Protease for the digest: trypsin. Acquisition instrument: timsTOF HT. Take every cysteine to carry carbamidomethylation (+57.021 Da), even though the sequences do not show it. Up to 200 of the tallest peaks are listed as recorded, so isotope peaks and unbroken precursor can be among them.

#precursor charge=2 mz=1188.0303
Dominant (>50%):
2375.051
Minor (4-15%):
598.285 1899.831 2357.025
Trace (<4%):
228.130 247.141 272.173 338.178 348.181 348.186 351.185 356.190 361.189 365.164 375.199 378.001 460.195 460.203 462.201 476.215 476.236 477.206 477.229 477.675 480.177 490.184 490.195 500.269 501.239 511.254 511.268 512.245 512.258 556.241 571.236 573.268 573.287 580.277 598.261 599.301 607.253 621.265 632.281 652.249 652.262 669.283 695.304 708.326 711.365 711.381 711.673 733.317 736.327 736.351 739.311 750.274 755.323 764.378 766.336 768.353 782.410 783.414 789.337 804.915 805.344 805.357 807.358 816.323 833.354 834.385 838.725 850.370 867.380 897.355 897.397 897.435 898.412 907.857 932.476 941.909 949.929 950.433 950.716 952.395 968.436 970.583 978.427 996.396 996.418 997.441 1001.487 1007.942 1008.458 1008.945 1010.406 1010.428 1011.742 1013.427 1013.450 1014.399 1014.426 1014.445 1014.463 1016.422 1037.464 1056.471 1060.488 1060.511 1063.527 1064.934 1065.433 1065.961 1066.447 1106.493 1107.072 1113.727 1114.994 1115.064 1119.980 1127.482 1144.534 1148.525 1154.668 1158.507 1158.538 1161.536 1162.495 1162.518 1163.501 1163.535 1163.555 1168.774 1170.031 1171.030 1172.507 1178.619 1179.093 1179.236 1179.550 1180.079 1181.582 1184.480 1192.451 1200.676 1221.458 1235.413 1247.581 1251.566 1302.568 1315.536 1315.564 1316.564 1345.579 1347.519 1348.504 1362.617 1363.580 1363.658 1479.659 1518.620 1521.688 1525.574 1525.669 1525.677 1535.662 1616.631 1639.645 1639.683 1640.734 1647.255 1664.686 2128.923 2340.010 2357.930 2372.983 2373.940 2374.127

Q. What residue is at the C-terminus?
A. Lysine [K].

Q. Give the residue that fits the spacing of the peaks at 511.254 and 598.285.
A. It works out to 87.031, which fits serine (S) (residue mass 87.032).

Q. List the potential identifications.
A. FVNDPYNYNSTYN(deam)AISYSGGK (prob. 99%)

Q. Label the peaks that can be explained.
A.
b2 247.141
y4 348.186
b3 361.189
b4 476.215
y5 511.254
b5-NH3 556.241
b5 573.268
y6-H2O 580.277
y6 598.285
y7 711.365
b6 736.327
y8 782.410
y8 iso1 783.414
b7-NH3 833.354
b7 850.370
y9 897.435
y17-NH3++ 941.909
y17++ 950.433
b8-NH3 996.418
y18++ 1007.942
b8 1013.450
b8 iso1 1014.445
y10 1060.488
b9 1127.482
y11-NH3 1144.534
y11 1161.536
b11 1315.564
b11 iso1 1316.564
y13-NH3 1345.579
y13 1362.617
y14 1525.677
b14 1664.686
y17 1899.831
y19 2128.923
prec 2375.051

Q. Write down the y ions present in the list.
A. y4, y5, y6, y7, y8, y9, y10, y11, y13, y14, y17, y18 and y19.